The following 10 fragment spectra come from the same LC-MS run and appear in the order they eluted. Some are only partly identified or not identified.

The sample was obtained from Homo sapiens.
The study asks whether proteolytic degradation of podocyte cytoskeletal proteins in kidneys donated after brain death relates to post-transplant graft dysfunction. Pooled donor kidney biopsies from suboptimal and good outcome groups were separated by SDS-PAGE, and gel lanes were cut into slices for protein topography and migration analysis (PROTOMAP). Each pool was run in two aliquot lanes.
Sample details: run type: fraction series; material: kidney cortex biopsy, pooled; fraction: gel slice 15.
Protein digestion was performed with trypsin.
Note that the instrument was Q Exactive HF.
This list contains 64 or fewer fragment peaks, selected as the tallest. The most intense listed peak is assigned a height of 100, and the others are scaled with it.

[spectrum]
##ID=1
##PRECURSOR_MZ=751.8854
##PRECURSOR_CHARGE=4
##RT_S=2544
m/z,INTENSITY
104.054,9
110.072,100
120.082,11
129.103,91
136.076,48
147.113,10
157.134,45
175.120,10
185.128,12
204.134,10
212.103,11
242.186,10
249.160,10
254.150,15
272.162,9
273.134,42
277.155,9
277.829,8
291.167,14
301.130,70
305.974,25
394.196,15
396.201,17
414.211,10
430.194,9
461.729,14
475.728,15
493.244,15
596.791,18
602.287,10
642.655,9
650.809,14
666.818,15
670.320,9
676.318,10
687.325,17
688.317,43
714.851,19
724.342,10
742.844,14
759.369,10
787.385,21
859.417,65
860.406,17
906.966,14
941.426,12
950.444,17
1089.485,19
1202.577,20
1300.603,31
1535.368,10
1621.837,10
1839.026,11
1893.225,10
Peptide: ALNDHHVYLEGTLLKPNMVTAGHAC[+71.0371]TK [tentative, 40%]
Fragment annotation: 147.113 -> y(1)+, 493.244 -> y(4)+, 687.325 -> y(6)+, 859.417 -> y(8)+, 602.287 -> y(11)++, 1300.603 -> y(12)+, 650.809 -> y(12)++, 714.851 -> y(13)++, 906.966 -> y(17)++, 185.128 -> b(2)+, 688.317 -> b(6)+, 787.385 -> b(7)+, 394.196 -> b(7)++, 950.444 -> b(8)+, 475.728 -> b(8)++, 596.791 -> b(10)++, 129.103 -> y(1)-H2O+, 666.818 -> b(12)-H2O++, 157.134 -> a(2)+, 212.103 -> internal-PN, 242.186 -> internal-LK, 249.160 -> internal-YL-CO, 254.150 -> internal-GTL-H2O, 272.162 -> internal-GTL, 277.155 -> internal-YL, 104.054 -> M immonium, 110.072 -> H immonium, 136.076 -> Y immonium

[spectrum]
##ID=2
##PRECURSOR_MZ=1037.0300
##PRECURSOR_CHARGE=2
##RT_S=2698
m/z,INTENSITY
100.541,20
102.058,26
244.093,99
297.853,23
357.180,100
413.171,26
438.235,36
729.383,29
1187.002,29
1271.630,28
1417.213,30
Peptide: GDALVAGGIC[+57.0215]QTSIYKYQK via the M+1 peak [tentative, 60%]
Fragment annotation: 438.235 -> y(3)+, 729.383 -> y(5)+, 244.093 -> b(3)+, 357.180 -> b(4)+

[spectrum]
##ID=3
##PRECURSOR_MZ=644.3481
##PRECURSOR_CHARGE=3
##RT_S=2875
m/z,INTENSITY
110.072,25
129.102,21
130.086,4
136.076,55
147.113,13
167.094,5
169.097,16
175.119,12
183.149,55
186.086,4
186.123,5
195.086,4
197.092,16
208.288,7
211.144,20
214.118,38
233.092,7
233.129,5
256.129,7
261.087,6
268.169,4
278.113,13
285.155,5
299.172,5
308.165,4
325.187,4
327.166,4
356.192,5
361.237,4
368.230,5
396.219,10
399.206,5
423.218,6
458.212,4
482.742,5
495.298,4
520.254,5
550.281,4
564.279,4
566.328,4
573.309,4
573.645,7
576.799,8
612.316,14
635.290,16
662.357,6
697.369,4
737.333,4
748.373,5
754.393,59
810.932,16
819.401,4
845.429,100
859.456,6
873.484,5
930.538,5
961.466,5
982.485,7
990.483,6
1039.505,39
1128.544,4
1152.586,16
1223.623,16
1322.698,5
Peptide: VNPLGGAVALGHPLGC[+71.0371]TGAR [fair, 70%]
Fragment annotation: 175.119 -> y(1)+, 635.290 -> y(6)+, 748.373 -> y(7)+, 845.429 -> y(8)+, 423.218 -> y(8)++, 982.485 -> y(9)+, 1039.505 -> y(10)+, 520.254 -> y(10)++, 1152.586 -> y(11)+, 576.799 -> y(11)++, 1223.623 -> y(12)+, 612.316 -> y(12)++, 1322.698 -> y(13)+, 697.369 -> y(14)++, 754.393 -> y(16)++, 810.932 -> y(17)++, 859.456 -> y(18)++, 573.309 -> y(18)+++, 214.118 -> b(2)+, 482.742 -> y(9)-H2O++, 197.092 -> b(2)-NH3+, 186.123 -> a(2)+, 167.094 -> internal-GH-CO, 183.149 -> internal-PL-CO, 186.086 -> internal-GGA, 195.086 -> internal-GH, 211.144 -> internal-PL, 285.155 -> internal-GGAV, 299.172 -> internal-LGGA, 325.187 -> internal-NPL, 110.072 -> H immonium, 573.645 -> y(18)+++ 13C

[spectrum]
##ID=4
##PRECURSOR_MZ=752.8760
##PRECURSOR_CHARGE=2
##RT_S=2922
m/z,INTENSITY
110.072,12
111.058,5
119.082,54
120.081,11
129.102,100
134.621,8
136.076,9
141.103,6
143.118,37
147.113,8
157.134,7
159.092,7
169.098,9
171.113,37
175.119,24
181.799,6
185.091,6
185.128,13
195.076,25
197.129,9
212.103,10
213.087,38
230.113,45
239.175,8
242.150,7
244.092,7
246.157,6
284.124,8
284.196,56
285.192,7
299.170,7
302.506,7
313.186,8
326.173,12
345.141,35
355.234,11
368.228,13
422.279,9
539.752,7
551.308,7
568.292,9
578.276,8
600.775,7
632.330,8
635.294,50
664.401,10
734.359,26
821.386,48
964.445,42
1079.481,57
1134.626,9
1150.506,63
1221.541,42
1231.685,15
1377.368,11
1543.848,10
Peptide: GILAADE[+14.0157]SVGTMGNR [good, 90%]
PTMs: methylation on E7 | Calculated mass: 1503.7351 Da | Cleavages seen: 10 of 14
Fragment annotation: 175.119 -> y(1)+, 578.276 -> y(5)+, 635.294 -> y(6)+, 734.359 -> y(7)+, 821.386 -> y(8)+, 964.445 -> y(9)+, 1079.481 -> y(10)+, 1150.506 -> y(11)+, 1221.541 -> y(12)+, 171.113 -> b(2)+, 284.196 -> b(3)+, 355.234 -> b(4)+, 143.118 -> a(2)+, 157.134 -> internal-LA-CO, 185.128 -> internal-LA

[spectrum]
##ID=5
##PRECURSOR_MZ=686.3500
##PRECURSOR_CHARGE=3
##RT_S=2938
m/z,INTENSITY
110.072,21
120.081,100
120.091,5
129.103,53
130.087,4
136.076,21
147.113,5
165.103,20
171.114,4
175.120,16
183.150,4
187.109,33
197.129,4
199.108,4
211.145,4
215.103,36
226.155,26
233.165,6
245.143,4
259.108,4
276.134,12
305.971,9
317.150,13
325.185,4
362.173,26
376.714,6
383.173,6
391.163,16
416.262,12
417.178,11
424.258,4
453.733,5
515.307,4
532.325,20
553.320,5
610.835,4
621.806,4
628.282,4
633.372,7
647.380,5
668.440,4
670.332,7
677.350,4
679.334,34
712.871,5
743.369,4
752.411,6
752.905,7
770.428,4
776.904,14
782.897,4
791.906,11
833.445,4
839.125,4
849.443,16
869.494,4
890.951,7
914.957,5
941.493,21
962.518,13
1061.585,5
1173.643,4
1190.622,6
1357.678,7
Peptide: FQDLGAAYEVLSDSEKRK via the M+1 peak [firm, 99%]
PTMs: none | Calculated mass: 2055.0273 Da | Cleavages seen: 11 of 17
Fragment annotation: 147.113 -> y(1)+, 647.380 -> y(5)+, 849.443 -> y(7)+, 962.518 -> y(8)+, 1061.585 -> y(9)+, 1190.622 -> y(10)+, 677.350 -> y(11)++, 712.871 -> y(12)++, 776.904 -> y(14)++, 833.445 -> y(15)++, 890.951 -> y(16)++, 276.134 -> b(2)+, 391.163 -> b(3)+, 129.103 -> y(1)-H2O+, 130.087 -> y(1)-NH3+, 259.108 -> b(2)-NH3+, 120.081 -> F immonium, 136.076 -> Y immonium

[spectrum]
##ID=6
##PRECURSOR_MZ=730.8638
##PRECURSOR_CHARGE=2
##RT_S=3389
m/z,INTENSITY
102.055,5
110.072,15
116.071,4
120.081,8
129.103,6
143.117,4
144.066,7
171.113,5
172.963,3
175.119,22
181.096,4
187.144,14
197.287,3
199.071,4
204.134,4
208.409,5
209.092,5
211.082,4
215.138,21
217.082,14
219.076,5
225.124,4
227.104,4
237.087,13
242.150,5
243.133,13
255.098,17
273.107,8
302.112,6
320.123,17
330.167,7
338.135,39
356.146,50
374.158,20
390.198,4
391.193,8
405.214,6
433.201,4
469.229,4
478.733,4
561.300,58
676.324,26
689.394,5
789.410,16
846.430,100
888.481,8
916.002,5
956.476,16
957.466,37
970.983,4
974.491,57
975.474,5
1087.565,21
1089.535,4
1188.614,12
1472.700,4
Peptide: [+42.0106]-ETTIQGLDGLSER [fair, 80%]
Fragment annotation: 175.119 -> y(1)+, 391.193 -> y(3)+, 561.300 -> y(5)+, 676.324 -> y(6)+, 789.410 -> y(7)+, 846.430 -> y(8)+, 974.491 -> y(9)+, 1087.565 -> y(10)+, 1188.614 -> y(11)+, 273.107 -> b(2)+, 374.158 -> b(3)+, 956.476 -> y(9)-H2O+, 255.098 -> b(2)-H2O+, 356.146 -> b(3)-H2O+, 469.229 -> b(4)-H2O+, 144.066 -> a(1)+, 143.117 -> internal-GL-CO, 171.113 -> internal-GL, 187.144 -> internal-TI-CO, 199.071 -> internal-SE-H2O, 215.138 -> internal-TI, 217.082 -> internal-SE, 242.150 -> internal-IQ, 330.167 -> internal-LSE, 102.055 -> E immonium

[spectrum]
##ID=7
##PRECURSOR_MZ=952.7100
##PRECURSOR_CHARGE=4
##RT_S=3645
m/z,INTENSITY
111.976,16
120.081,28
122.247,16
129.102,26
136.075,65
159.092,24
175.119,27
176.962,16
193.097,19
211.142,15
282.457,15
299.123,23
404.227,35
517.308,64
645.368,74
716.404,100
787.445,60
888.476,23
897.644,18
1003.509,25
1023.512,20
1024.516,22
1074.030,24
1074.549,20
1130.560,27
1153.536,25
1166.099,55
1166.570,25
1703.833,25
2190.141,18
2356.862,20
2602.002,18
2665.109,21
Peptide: GYDQSAYDGKDYIALNEDLRSWTAADTAAQITQR via the M+1 peak [good, 85%]
PTMs: none | Calculated mass: 3805.7820 Da | Cleavages seen: 12 of 33
Fragment annotation: 175.119 -> y(1)+, 404.227 -> y(3)+, 517.308 -> y(4)+, 645.368 -> y(5)+, 716.404 -> y(6)+, 787.445 -> y(7)+, 888.476 -> y(8)+, 1003.509 -> y(9)+, 1074.549 -> y(10)+, 1074.030 -> y(19)++, 1130.560 -> y(20)++, 1166.099 -> y(21)++, 193.097 -> a(2)+, 136.075 -> Y immonium, 159.092 -> W immonium

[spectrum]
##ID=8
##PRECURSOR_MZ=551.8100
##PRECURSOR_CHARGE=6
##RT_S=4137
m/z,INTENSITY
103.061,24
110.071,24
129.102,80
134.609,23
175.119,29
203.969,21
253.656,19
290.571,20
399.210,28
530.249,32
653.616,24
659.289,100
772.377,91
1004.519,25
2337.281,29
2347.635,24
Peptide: LPHSVLLEIQKELLDYKGVGISVLEMSHR via the M+2 peak [tentative, 60%]
Fragment annotation: 175.119 -> y(1)+, 399.210 -> y(3)+, 530.249 -> y(4)+, 659.289 -> y(5)+, 772.377 -> y(6)+, 110.071 -> H immonium

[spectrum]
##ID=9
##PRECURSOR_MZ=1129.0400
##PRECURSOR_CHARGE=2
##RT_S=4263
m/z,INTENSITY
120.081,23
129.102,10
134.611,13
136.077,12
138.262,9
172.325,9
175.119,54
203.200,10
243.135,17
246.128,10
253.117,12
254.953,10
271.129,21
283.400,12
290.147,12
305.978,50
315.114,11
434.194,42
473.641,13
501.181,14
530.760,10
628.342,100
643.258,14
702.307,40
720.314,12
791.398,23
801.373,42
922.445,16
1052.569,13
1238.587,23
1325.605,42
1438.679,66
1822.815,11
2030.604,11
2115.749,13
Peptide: [+42.0106]-DLYANTVLSGGTTMYPGIADR [good, 85%]
PTMs: acetylation on the N-terminus | Calculated mass: 2256.0732 Da | Cleavages seen: 11 of 20
Fragment annotation: 175.119 -> y(1)+, 290.147 -> y(2)+, 628.342 -> y(6)+, 791.398 -> y(7)+, 922.445 -> y(8)+, 1238.587 -> y(12)+, 1325.605 -> y(13)+, 1438.679 -> y(14)+, 271.129 -> b(2)+, 434.194 -> b(3)+, 720.314 -> b(6)+, 253.117 -> b(2)-H2O+, 702.307 -> b(6)-H2O+, 801.373 -> b(7)-H2O+, 243.135 -> a(2)+, 136.077 -> Y immonium

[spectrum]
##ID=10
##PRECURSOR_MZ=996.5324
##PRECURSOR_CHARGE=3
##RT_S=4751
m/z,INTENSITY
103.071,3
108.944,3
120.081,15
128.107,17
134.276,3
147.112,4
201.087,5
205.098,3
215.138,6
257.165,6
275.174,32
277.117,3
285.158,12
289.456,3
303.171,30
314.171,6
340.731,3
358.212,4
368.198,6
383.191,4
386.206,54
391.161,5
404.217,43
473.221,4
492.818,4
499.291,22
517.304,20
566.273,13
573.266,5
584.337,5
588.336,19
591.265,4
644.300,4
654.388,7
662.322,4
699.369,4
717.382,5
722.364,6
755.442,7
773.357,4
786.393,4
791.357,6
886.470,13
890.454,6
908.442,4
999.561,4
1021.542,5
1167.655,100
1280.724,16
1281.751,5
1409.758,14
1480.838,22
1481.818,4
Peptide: [+42.0106]-LFTLAESLGGFESLAELPAIMTHASVLK [good, 90%]
PTMs: acetylation on the N-terminus | Calculated mass: 2986.5725 Da | Cleavages seen: 14 of 27
Fragment annotation: 147.112 -> y(1)+, 654.388 -> y(6)+, 755.442 -> y(7)+, 886.470 -> y(8)+, 999.561 -> y(9)+, 1167.655 -> y(11)+, 584.337 -> y(11)++, 1280.724 -> y(12)+, 1409.758 -> y(13)+, 1480.838 -> y(14)+, 303.171 -> b(2)+, 404.217 -> b(3)+, 517.304 -> b(4)+, 588.336 -> b(5)+, 717.382 -> b(6)+, 215.138 -> y(4)-NH3++, 285.158 -> b(2)-H2O+, 386.206 -> b(3)-H2O+, 499.291 -> b(4)-H2O+, 699.369 -> b(6)-H2O+, 786.393 -> b(7)-H2O+, 128.107 -> a(1)+, 275.174 -> a(2)+, 201.087 -> internal-AE, 205.098 -> internal-GF, 277.117 -> internal-FE, 314.171 -> internal-LAE, 391.161 -> internal-GGFE, 120.081 -> F immonium